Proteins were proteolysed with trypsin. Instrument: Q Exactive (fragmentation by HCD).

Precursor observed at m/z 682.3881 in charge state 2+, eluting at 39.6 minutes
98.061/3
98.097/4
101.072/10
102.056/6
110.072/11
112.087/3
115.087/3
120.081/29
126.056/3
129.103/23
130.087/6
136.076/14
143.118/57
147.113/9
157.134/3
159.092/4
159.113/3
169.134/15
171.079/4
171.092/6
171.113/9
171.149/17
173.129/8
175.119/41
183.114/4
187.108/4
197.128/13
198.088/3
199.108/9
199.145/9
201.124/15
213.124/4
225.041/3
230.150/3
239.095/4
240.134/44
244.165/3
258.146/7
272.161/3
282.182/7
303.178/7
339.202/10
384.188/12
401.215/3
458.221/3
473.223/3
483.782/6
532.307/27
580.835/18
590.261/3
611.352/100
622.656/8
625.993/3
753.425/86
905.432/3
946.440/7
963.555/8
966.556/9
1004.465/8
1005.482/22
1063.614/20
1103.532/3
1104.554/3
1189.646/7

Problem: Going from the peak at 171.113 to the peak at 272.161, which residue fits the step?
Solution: The two peaks differ by 101.048; this matches threonine (T), residue mass 101.048.

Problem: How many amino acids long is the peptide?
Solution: 11 amino acid residues.

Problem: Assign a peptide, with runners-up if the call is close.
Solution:
* [Carbamidomethyl]-ITLRPDPLPER	fairly confident, 85%

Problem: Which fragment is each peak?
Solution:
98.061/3 ?
98.097/4 ?
101.072/10 ?
102.056/6 imm E
110.072/11 ?
112.087/3 imm R-17
115.087/3 ?
120.081/29 ?
126.056/3 ?
129.103/23 ?
130.087/6 ?
136.076/14 ?
143.118/57 a1
147.113/9 ?
157.134/3 ?
159.092/4 ?
159.113/3 ?
169.134/15 ?
171.079/4 ?
171.092/6 ?
171.113/9 b1
171.149/17 ?
173.129/8 ?
175.119/41 y1
183.114/4 ?
187.108/4 ?
197.128/13 ?
198.088/3 ?
199.108/9 ?
199.145/9 ?
201.124/15 ?
213.124/4 ?
225.041/3 ?
230.150/3 ?
239.095/4 ?
240.134/44 ?
244.165/3 a2
258.146/7 ?
272.161/3 b2
282.182/7 ?
303.178/7 ?
339.202/10 ?
384.188/12 y3-17
401.215/3 y3
458.221/3 ?
473.223/3 ?
483.782/6 ?
532.307/27 ?
580.835/18 ?
590.261/3 ?
611.352/100 y5
622.656/8 ?
625.993/3 ?
753.425/86 b6
905.432/3 ?
946.440/7 ?
963.555/8 b8
966.556/9 ?
1004.465/8 ?
1005.482/22 ?
1063.614/20 ?
1103.532/3 ?
1104.554/3 ?
1189.646/7 ?

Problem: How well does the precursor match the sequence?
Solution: By calculation the m/z is 682.3883, which means an error of -0.2 ppm.

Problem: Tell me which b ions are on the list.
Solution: b1, b2, b6 and b8.

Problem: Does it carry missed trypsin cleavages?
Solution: No, none.